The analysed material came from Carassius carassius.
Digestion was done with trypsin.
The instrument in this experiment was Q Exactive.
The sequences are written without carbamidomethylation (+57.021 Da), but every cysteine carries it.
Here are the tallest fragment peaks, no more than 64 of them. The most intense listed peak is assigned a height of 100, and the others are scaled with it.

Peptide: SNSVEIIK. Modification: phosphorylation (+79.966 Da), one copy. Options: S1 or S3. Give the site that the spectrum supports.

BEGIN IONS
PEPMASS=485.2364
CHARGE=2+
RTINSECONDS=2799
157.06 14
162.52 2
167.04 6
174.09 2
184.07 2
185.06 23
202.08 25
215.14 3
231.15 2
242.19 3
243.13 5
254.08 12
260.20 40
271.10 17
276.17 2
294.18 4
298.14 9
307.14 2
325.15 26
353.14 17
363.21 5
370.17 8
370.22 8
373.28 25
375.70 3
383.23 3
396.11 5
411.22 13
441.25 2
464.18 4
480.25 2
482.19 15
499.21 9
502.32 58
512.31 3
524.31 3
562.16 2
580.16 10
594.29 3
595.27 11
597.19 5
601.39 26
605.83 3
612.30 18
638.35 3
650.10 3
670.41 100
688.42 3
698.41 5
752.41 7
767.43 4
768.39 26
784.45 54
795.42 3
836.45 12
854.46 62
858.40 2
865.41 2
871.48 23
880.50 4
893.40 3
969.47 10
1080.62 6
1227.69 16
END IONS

b2 at 202.08 and y6 at 768.39: consistent with S3, not with S1. Modified at S3: SNS[+79.9663]VEIIK.

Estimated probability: 99%
Fragment matches:
mz,ion
260.20,y2
373.28,y3
502.32,y4
601.39,y5
768.39,y6
202.08,b2
597.19,b5
242.19,y2-H2O
670.41,y6-H3PO4
784.45,y7-H3PO4
865.41,y7-NH3
184.07,b2-H2O
185.06,b2-NH3
271.10,b3-H3PO4
370.17,b4-H3PO4
499.21,b5-H3PO4
580.16,b5-NH3
612.30,b6-H3PO4
174.09,a2
969.47,p
215.14,int(EI-CO)
243.13,int(EI)
396.11,int(S[+79.9663]VE)